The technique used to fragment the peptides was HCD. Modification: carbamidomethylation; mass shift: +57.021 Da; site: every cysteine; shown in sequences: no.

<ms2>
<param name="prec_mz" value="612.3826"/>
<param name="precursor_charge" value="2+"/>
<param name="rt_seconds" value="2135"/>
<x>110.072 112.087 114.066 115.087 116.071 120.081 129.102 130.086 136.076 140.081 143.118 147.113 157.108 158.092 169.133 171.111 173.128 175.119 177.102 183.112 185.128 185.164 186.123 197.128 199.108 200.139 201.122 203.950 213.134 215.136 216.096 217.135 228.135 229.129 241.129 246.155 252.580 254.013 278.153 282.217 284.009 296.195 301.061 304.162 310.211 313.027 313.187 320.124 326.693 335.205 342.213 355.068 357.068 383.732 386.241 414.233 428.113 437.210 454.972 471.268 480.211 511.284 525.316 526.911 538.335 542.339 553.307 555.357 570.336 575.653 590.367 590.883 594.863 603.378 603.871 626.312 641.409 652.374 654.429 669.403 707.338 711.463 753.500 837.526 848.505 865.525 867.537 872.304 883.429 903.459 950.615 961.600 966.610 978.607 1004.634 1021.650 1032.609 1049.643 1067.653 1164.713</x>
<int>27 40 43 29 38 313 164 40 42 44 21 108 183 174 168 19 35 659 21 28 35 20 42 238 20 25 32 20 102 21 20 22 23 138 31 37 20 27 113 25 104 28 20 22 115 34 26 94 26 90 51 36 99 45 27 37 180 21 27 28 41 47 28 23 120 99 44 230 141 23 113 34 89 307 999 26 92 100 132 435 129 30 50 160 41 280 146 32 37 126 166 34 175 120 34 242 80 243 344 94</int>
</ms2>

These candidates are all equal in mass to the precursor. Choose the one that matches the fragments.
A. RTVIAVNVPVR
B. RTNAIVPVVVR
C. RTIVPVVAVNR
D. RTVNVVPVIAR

D (RTVNVVPVIAR). The b and y ion matches total 7 for A, 5 for B, 5 for C and 16 for D.

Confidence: 99%
Annotated peaks:
112.087	imm R-NH3
157.108	y1-H2O
158.092	y1-NH3
169.133	VP-CO internal
173.128	TV-CO internal
175.119	y1
183.112	TV-H2O internal
185.128	IA internal
197.128	VP internal
201.122	TV internal
229.129	y2-NH3
241.129	b2-NH3
246.155	y2
296.195	VVP internal
310.211	PVI internal
313.187	VNV internal
326.693	b6-NH3++
335.205	b6++
342.213	y3-NH3
383.732	b7++
414.233	TVNV internal
471.268	b4
538.335	y5-NH3
542.339	a5
553.307	b5-NH3
555.357	y5
570.336	b5
603.378	precursor-H2O++
603.871	precursor-NH3++
641.409	a6
652.374	b6-NH3
654.429	y6
669.403	b6
753.500	y7
837.526	a8
848.505	b8-NH3
865.525	b8
867.537	y8
950.615	a9
966.610	y9
978.607	b9
1021.650	a10
1032.609	b10-NH3
1049.643	b10
1067.653	y10